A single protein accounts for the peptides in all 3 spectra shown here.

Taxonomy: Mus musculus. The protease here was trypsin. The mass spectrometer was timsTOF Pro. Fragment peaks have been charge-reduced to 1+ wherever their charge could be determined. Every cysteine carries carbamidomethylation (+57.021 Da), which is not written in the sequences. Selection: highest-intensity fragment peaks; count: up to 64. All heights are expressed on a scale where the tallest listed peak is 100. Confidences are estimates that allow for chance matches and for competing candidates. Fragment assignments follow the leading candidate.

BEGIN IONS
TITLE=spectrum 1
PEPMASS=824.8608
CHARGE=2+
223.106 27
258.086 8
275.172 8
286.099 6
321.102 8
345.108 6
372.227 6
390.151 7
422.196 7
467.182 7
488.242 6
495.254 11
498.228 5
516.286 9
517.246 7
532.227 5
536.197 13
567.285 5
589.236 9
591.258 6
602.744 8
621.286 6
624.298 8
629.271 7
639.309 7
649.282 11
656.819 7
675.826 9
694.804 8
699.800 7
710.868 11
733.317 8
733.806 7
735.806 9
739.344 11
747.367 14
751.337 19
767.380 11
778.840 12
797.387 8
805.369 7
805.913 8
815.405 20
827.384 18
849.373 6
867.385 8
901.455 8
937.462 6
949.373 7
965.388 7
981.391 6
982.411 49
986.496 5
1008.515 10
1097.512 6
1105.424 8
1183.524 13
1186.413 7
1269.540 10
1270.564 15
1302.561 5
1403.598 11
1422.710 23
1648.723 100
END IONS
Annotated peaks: 275.172 (y2) | 495.254 (y4) | 624.298 (y5) | 867.385 (y7) | 982.411 (y8) | 1269.540 (y11) | 699.800 (y12^2+) | 467.182 (b4) | 849.373 (y7-H2O) | 965.388 (y8-NH3) | 536.197 (b5-H2O) | 649.282 (b6-H2O) | 223.106 (a2)
What it could be: {"SYESSIDENEGYQK": 0.90}

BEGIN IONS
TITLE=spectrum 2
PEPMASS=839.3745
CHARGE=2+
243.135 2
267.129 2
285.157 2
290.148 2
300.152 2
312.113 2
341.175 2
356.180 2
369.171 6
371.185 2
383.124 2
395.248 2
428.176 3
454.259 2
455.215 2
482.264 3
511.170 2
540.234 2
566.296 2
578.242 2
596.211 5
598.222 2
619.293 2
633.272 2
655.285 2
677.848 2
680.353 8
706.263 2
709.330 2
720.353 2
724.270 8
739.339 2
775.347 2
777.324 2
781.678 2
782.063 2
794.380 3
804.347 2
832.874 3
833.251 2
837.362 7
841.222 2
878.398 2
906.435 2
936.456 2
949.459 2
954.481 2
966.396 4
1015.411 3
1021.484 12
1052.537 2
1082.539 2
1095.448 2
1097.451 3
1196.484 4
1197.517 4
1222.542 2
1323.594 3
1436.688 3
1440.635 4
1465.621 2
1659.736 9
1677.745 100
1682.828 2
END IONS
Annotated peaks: 596.211 (y4) | 724.270 (y5) | 837.362 (y6) | 966.396 (y7) | 1095.448 (y8) | 1196.484 (y9) | 655.285 (y10^2+) | 369.171 (b3) | 482.264 (b4) | 954.481 (b8) | 1082.539 (b9) | 706.263 (y5-H2O) | 775.347 (y12-NH3^2+) | 936.456 (b8-H2O) | 341.175 (a3) | 1677.745 (precursor)
What it could be: {"(pyro)-QKELTEELQCCEK": 0.99}

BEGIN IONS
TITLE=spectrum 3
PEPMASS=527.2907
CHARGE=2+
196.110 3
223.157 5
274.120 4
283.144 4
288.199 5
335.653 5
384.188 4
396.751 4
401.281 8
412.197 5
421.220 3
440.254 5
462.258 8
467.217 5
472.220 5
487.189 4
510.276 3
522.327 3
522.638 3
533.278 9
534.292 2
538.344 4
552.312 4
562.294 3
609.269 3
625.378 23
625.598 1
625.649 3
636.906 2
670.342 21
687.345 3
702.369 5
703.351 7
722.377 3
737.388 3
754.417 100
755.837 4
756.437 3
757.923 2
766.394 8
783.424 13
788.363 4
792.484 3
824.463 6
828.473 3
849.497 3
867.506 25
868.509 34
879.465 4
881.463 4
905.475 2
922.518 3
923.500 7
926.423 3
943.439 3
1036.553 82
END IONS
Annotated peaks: 288.199 (y2) | 401.281 (y3) | 538.344 (y4) | 625.378 (y5) | 754.417 (y6) | 867.506 (y7) | 766.394 (b6) | 879.465 (b7) | 737.388 (y6-NH3) | 849.497 (y7-H2O)
What it could be: {"WLESHLLR": 0.99}

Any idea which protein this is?
Coiled-coil domain-containing protein 136 (Ccdc136, Q3TVA9).

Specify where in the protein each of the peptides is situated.
WLESHLLR (266-273), SYESSIDENEGYQK (757-770), QKELTEELQCCEK (883-895).

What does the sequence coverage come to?
The covered part amounts to 35 of 1136 residues (3%).